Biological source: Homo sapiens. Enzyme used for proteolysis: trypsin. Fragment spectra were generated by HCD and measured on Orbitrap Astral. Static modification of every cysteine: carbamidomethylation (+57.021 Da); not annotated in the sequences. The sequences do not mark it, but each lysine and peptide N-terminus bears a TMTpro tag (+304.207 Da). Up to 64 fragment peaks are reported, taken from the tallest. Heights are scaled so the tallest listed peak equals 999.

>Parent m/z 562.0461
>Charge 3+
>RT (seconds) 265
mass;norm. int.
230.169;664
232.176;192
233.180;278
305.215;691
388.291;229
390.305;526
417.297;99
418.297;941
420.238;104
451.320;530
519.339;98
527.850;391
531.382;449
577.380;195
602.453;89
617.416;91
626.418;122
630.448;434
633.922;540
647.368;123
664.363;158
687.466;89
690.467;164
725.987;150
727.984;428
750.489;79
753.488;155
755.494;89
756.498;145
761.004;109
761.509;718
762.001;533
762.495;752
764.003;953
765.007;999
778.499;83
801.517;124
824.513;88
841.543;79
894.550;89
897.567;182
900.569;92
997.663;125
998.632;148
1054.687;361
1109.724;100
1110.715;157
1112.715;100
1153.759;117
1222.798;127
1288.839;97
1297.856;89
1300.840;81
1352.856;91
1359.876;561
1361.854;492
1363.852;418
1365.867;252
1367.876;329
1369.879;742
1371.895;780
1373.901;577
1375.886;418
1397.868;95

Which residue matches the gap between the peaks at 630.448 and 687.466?
Difference 57.018, in line with glycine (G) (residue mass 57.021).

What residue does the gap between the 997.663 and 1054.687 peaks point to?
The two peaks differ by 57.024; this matches glycine (G), residue mass 57.021.

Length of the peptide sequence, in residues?
It contains 7 residues.

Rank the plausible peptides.
ILVGNKK, 99%

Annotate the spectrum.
{"305.22": "cleaved tag", "390.31": "a1", "418.30": "b1", "451.32": "y1", "519.34": "y4-NH3 2+", "527.85": "y4 2+", "531.38": "b2", "577.38": "y5 2+", "602.45": "a3", "617.42": "b6 2+", "630.45": "b3", "633.92": "y6 2+", "687.47": "b4", "801.52": "b5", "997.66": "y3", "1054.69": "y4", "1153.76": "y5"}

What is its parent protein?
Transforming protein RhoA (RHOA, P61586), residues 113 to 119; number of other genes with the same peptide: 1.

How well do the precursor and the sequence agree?
The calculated m/z is 562.0482, so the error is -3.8 ppm.

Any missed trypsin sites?
1, located after K6.